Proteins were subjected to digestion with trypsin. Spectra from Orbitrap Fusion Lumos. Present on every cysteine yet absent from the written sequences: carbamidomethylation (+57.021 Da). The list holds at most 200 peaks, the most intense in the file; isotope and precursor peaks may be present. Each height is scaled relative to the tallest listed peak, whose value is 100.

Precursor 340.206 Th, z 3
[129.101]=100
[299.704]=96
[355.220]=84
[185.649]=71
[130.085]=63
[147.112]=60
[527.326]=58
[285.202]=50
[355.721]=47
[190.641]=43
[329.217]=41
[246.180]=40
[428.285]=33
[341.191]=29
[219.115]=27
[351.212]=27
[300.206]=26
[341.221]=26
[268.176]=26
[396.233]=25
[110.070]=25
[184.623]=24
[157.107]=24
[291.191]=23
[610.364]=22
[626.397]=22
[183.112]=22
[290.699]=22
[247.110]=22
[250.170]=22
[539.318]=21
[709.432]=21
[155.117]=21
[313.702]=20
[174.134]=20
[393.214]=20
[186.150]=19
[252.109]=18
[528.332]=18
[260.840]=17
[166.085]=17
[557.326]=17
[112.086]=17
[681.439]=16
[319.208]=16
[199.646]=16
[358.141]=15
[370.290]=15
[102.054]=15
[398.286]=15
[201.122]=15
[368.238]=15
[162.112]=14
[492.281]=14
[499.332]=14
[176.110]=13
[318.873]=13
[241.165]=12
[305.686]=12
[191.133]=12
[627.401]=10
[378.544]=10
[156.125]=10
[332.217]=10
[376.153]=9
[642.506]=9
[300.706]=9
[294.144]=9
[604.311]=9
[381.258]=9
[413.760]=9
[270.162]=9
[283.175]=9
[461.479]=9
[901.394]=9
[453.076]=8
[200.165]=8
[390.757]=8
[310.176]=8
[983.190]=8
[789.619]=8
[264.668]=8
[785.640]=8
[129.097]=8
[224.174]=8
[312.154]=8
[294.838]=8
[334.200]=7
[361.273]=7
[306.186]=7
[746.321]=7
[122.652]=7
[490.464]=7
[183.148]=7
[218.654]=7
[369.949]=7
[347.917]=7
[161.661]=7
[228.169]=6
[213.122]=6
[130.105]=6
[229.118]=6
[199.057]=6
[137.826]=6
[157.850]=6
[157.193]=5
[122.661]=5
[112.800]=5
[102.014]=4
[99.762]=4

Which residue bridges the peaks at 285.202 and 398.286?
They sit 113.084 apart, and that matches leucine or isoleucine (L/I) (residue mass 113.084).

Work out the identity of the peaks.
Imm-E at 102.05, Imm-R-NH3 at 112.09, y1-H2O+ at 129.10, y1-NH3+ at 130.09, y1-H2O+ isotope at 130.11, y1+ at 147.11, b3-H2O++ at 190.64, b3-NH3++ at 191.13, b3++ at 199.65, y2-H2O+ at 228.17, y2+ at 246.18, b2-NH3+ at 268.18, b2+ at 285.20, b5++ at 313.70, parent-CH4SO+++ at 318.87, y3-CH4SO+ at 329.22, parent-H2O+++ at 334.20, internal-EVM(ox)-H2O at 358.14, a3+ at 370.29, internal-EVM(ox) at 376.15, b3-NH3+ at 381.26, y3+ at 393.21, b3+ at 398.29, y4-CH4SO+ at 428.29, y4+ at 492.28, a4+ at 499.33, b4+ at 527.33, b4+ isotope at 528.33, y5-CH4SO+ at 557.33, b5+ at 626.40, b5+ isotope at 627.40, b6-CH4SO+ at 709.43

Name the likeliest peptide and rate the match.
RKLEVM(ox)VK
Estimated probability: 99%

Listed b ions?
b2, b3, b4 and b5.

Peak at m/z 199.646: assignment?
The ion at m/z 199.646 is b3++, corresponding to the first 3 residues (RKL), charge 2+.

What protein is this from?
Transcription termination/antitermination protein NusG (nusG, A5FIK1), residues 158 to 165.

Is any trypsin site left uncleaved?
2 (after R1 and K2).